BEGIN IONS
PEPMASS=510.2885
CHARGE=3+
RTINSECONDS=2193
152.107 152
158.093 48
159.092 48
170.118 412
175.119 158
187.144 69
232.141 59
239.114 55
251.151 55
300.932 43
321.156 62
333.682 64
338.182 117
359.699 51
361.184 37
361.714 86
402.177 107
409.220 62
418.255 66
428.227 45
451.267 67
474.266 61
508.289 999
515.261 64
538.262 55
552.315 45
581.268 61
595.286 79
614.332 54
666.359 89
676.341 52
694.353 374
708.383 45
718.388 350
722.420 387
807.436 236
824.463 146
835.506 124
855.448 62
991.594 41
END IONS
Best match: LSAHEGVLK[hydroxyisobutyryl]GLYR, very likely
Matched intensity: 62% | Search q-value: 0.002 | Measured neutral mass: 1527.844 Da
Annotation: 508.289: y4; 722.420: y5; 694.353: b7; 807.436: b8; 175.119: y1; 835.506: y6; 338.182: y2; 666.359: a7; 361.714: y5++; 595.286: b6; 451.267: y3; 418.255: y6++; 409.220: b4; 321.156: y2-NH3; 538.262: b5; 676.341: b7-H2O; 158.093: y1-NH3; 552.315: y9-NH3++; 708.383: y12++; 991.594: y8

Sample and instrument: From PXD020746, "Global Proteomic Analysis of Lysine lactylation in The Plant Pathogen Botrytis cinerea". Experimental condition: organism: Botrytis cinerea; strain: B05.10; material: mycelium; genotype: wild type; medium: YEPD; extract: anti-lactyllysine enriched tryptic peptides. The enzyme used for digestion was trypsin. MS instrument: Q Exactive HF | fragmentation: HCD.